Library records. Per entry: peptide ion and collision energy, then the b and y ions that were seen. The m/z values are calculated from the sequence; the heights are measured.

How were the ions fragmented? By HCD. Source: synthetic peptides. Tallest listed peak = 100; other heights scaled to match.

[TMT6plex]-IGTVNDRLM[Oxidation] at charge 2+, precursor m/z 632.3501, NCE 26
166.053 52 y1
279.137 16 y2
343.254 50 b1
400.276 9 b2
435.238 50 y3
493.285 67 b7(2+)
501.323 13 b3
549.827 76 b8(2+)
714.435 15 b5
829.462 100 b6
864.424 12 y7
921.446 76 y8

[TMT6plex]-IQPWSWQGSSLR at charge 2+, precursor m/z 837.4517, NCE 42
175.119 52 y1
288.203 9 y2
343.254 100 b1
375.235 6 y3
462.267 5 y4
471.313 78 b2
519.289 13 y5
568.366 4 b3
647.347 8 y6
754.445 10 b4
833.426 8 y7
841.477 15 b5
920.458 11 y8
1027.556 3 b6
1106.538 5 y9
1203.591 20 y10
1331.649 4 y11
1499.784 3 b11

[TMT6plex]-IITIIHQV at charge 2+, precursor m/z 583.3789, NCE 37
246.145 11 y2
343.254 61 b1
383.204 22 y3
456.338 15 b2
460.810 16 b6(2+)
524.839 13 b7(2+)
557.386 45 b3
670.470 98 b4
783.554 100 b5
920.613 5 b6

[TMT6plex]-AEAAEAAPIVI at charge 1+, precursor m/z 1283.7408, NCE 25
301.207 1 b1
430.250 3 b2
441.307 3 y4
501.287 3 b3
572.324 5 b4
701.367 14 b5
772.404 27 b6
843.441 100 b7
940.494 2 b8
1053.578 12 b9
1152.646 15 b10

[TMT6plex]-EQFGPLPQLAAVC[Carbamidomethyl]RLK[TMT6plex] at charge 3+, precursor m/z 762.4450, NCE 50
359.213 72 b1
376.276 25 y1
487.271 97 b2
489.360 17 y2
634.340 34 b3
644.392 1 y9(2+)
645.461 2 y3
691.361 100 b4
692.918 3 y10(2+)
805.492 5 y4
901.498 25 b6
904.560 3 y5
975.597 5 y6
1046.634 9 y7
1126.609 4 b8
1159.718 6 y8
1287.777 3 y9
1384.830 12 y10
1480.836 1 b12
1497.914 2 y11
1594.966 1 y12
1651.988 2 y13

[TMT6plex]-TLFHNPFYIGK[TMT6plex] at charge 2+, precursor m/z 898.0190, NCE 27
331.218 17 b1
376.276 12 y1
433.297 55 y2
444.302 37 b2
543.800 3 b7(2+)
546.381 29 y3
591.370 53 b3
602.837 3 y8(2+)
625.332 3 b8(2+)
676.372 3 y9(2+)
709.445 14 y4
728.429 47 b4
732.914 8 y10(2+)
842.472 83 b5
856.513 7 y5
953.566 100 y6
1067.609 38 y7
1086.593 7 b7
1204.668 24 y8
1249.657 10 b8
1351.736 12 y9
1362.741 11 b9
1464.820 3 y10

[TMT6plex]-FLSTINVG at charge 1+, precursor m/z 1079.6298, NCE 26
377.239 13 b1
490.323 25 b2
577.355 20 b3
678.402 44 b4
703.398 1 y7
791.486 65 b5
905.529 81 b6
1004.598 100 b7

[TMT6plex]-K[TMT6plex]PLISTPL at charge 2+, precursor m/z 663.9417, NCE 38
229.155 100 y2
330.202 7 y3
455.828 33 b4(2+)
499.344 61 b5(2+)
549.868 40 b6(2+)
587.428 35 b1
740.455 1 y7
797.565 6 b3
910.649 7 b4
997.681 8 b5
1098.729 7 b6